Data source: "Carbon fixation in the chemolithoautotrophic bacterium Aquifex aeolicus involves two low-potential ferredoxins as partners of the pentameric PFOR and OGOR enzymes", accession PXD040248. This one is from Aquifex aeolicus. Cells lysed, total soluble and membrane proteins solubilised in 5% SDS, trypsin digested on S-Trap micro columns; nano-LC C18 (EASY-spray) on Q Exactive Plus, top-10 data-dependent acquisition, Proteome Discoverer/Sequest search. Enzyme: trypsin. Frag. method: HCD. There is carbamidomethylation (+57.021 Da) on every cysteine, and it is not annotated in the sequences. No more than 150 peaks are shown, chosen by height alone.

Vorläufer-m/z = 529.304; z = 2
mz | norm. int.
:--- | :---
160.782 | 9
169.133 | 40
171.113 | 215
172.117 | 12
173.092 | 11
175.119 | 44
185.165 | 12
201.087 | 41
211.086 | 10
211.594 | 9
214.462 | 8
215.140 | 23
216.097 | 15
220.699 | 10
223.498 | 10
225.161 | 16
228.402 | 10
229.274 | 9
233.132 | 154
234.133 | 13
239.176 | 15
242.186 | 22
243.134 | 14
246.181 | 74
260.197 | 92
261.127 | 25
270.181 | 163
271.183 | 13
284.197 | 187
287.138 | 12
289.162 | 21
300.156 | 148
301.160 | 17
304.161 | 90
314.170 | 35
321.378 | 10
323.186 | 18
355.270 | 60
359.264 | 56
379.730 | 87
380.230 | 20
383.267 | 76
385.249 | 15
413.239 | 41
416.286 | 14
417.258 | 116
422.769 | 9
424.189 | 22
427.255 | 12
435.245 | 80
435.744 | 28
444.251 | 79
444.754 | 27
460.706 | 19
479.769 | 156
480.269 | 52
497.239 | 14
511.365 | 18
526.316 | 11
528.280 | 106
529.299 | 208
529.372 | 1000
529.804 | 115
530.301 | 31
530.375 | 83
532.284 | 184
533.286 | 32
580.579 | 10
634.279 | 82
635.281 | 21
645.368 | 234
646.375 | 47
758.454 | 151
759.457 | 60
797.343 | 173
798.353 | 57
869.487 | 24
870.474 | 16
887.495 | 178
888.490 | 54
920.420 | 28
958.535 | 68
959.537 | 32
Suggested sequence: VAELIDKNR
Confidence: near certain
Calculated monoisotopic mass: 1056.5928 Da; Intensity explained: 41%; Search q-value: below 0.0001; Protein's organism: Aquifex aeolicus; Observed mass: 1056.593 Da; Order taken from the database: none
Fragment assignments: 175.119 = y1; 289.162 = y2; 417.258 = y3; 532.284 = y4; 645.368 = y5; 323.186 = y5^2+; 758.454 = y6; 379.730 = y6^2+; 887.495 = y7; 444.251 = y7^2+; 958.535 = y8; 479.769 = y8^2+; 171.113 = b2; 300.156 = b3; 413.239 = b4; 869.487 = y7-18; 870.474 = y7-17; 435.245 = y7-18^2+; 173.092 = internal AE-28; 201.087 = internal AE; 215.140 = internal EL-28; 243.134 = internal EL; 314.170 = internal AEL; 427.255 = internal AELI; 172.117 = b2 M+1; 301.160 = b3 M+1; 380.230 = y6^2+ M+1; 435.744 = y7-18^2+ M+1; 444.754 = y7^2+ M+1; 480.269 = y8^2+ M+1; 533.286 = y4 M+1; 646.375 = y5 M+1; 759.457 = y6 M+1; 959.537 = y8 M+1